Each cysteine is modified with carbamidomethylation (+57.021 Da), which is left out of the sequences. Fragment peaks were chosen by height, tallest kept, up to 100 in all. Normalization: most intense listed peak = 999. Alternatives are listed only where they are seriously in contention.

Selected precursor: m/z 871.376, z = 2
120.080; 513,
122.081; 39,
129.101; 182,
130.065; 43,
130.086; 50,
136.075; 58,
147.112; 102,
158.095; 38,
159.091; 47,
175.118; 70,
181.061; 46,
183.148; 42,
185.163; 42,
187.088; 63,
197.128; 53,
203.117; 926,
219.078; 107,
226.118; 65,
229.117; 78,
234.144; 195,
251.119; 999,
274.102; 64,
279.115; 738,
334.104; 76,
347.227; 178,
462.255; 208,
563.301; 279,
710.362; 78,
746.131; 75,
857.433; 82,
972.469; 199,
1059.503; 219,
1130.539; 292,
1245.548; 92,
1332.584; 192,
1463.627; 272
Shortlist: {"FMMSDASDFFTDLSK": "firm, 99%"}
Modifications: none
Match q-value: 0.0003
Observed mass: 1740.737 Da
Marked peaks:
251.119  a2
279.115  b2
120.080  immonium F
1130.539  y10
563.301  y5
1463.627  y13
1059.503  y9
462.255  y4
972.469  y8
234.144  y2
1332.584  y12
129.101  y1-H2O
347.227  y3
219.078  internal-MS
147.112  y1
1245.548  y11
857.433  y7
229.117  internal-DL
710.362  y6
334.104  internal-MSD
274.102  internal-SDA
130.086  y1-NH3

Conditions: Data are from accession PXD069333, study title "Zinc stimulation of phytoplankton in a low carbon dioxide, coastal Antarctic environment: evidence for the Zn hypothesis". Sample conditions: organism: marine phytoplankton community (marine metagenome); material: seawater particulate biomass on GFF filter; setting: coastal Antarctic surface ocean, shipboard incubation; treatment: iron + zinc. Enzyme: trypsin. The instrument was Orbitrap Fusion.